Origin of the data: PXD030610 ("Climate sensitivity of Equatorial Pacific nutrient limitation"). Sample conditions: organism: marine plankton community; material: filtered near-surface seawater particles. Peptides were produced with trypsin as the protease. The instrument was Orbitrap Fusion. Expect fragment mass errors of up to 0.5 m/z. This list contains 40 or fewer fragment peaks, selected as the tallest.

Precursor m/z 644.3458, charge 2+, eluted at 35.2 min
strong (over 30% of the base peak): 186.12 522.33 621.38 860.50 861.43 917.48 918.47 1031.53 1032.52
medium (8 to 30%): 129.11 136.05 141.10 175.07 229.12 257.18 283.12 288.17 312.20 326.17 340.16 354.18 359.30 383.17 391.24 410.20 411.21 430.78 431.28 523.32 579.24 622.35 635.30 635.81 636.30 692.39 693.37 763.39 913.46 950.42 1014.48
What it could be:
- GGAANGPAAVYAIR, 99%
PTMs: none | Explained intensity: 81% | Measured neutral mass: 1286.677 Da
Fragment ions: 175.07 is y1 | 288.17 is y2 | 359.30 is y3 | 522.33 is y4 | 621.38 is y5 | 692.39 is y6 | 763.39 is y7 | 860.50 is y8 | 430.78 is y8^2 | 917.48 is y9 | 1031.53 is y10 | 186.12 is b3 | 257.18 is b4 | 354.18 is b5-17 | 410.20 is b6-18 | 411.21 is b6-17 | 579.24 is b8-17 | 229.12 is a4 | 635.30 is precursor-18^2 | 136.05 is imm Y | 523.32 is y4 iso1 | 622.35 is y5 iso1 | 693.37 is y6 iso1 | 861.43 is y8 iso1 | 918.47 is y9 iso1 | 1032.52 is y10 iso1